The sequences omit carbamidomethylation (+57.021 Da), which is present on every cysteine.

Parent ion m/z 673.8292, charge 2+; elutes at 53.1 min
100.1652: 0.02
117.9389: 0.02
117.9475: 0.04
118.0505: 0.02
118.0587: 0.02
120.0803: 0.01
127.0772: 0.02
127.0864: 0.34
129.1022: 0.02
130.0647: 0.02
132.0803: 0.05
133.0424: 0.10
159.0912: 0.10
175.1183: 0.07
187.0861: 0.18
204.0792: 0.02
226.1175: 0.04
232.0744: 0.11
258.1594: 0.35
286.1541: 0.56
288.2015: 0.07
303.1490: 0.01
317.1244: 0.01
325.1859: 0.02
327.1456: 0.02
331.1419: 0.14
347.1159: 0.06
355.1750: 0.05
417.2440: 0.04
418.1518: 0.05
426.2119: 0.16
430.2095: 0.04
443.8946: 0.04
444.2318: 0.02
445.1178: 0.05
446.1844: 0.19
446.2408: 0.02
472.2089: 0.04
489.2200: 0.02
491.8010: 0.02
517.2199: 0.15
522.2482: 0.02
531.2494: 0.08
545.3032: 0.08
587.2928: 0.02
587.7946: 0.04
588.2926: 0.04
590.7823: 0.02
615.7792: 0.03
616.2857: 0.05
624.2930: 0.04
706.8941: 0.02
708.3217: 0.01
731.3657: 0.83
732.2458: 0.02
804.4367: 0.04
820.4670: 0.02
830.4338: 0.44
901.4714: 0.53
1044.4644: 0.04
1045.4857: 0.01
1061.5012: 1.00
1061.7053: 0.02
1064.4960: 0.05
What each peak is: 175.1183 is y1, 288.2015 is y2, 417.2440 is y3, 545.3032 is y4, 731.3657 is y6, 830.4338 is y7, 901.4714 is y8, 1061.5012 is y9, 531.2494 is y9²⁺, 624.2930 is y10²⁺, 286.1541 is b2, 446.1844 is b3, 517.2199 is b4, 616.2857 is b5, 1044.4644 is y9-NH3, 522.2482 is y9-H2O²⁺, 615.7792 is y10-NH3²⁺, 258.1594 is a2, 588.2926 is a5, 204.0792 is int CA-CO, 232.0744 is int CA, 331.1419 is int CAV, 347.1159 is int WC, 418.1518 is int WCA, 133.0424 is immonium C(cam), 159.0912 is immonium W
Best match: VWCAVGEQELR, 99%
Formula: C58H91N17O18S
Theoretical neutral mass: 1345.6449 Da
Precursor mass error: -0.8 ppm
Intensity explained: 77%
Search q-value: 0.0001
Source protein: Lactotransferrin (LTF, P02788)
Observed mass: 1345.644 Da
Peptide ends: one end was not made by the enzyme

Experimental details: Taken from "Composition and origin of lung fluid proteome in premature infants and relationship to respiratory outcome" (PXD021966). Sampled organism(s): Homo sapiens. Sample details: material: tracheal aspirate; clinical group: intubated premature infant with lung injury. Protease: trypsin. Peptides were fragmented with HCD and the spectra were recorded on Q Exactive.